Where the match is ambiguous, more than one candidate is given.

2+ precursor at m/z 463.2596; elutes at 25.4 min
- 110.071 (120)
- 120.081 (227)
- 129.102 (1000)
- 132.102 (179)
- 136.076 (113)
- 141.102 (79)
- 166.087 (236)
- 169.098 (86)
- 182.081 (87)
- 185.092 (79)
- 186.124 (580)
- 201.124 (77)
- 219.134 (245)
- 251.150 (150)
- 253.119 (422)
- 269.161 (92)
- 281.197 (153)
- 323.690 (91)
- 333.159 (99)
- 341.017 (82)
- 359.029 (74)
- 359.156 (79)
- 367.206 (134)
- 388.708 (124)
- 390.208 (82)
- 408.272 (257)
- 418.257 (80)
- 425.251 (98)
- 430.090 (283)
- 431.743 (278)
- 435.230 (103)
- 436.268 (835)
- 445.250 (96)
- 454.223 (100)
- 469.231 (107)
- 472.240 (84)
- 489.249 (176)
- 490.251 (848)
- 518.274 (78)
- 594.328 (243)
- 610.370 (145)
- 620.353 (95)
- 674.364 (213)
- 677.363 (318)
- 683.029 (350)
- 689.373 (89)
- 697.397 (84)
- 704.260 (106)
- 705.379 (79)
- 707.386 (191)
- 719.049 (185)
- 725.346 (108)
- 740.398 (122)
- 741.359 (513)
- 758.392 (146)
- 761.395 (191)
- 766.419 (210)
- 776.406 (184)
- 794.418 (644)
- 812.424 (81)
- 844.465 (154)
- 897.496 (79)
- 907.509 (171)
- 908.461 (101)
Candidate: GKLHPSSSL - 99%
Modified residues: none; Elemental formula: C40H68N12O13; Calculated monoisotopic mass: 924.5029 Da; Explained intensity: 41%; Backbone bonds with an ion: 5 of 8; Observed mass: 924.505 Da
Identified fragments: {"490.25": "y5", "436.27": "b4", "794.42": "b8", "186.12": "b2", "408.27": "a4", "219.13": "y2", "766.42": "a8", "707.39": "b7", "776.41": "b8-H2O", "132.10": "y1", "281.20": "b3-H2O", "388.71": "b8-H2O^2", "740.40": "y7", "110.07": "immonium H", "620.35": "b6", "689.37": "b7-H2O", "169.10": "b2-NH3", "472.24": "y5-H2O", "418.26": "b4-H2O", "359.16": "PSSS internal", "201.12": "y2-H2O"}
Further peaks fit a co-eluting peptide: GKM[+15.9949]GKGVSF/2 at m/z 463.74, with y1 166.09, y2 253.12, b3 333.16, b5 518.27, y6 594.33, b7 674.36, y7 741.36, b8 761.40

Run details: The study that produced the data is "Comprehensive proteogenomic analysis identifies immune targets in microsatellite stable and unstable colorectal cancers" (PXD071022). Biological source: Homo sapiens. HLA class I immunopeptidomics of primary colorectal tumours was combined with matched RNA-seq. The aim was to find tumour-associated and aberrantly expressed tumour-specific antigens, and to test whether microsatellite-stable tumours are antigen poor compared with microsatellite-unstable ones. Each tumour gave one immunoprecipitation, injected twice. The samples were not digested with a protease. The mass spectrometer used for acquisition was Orbitrap Ascend.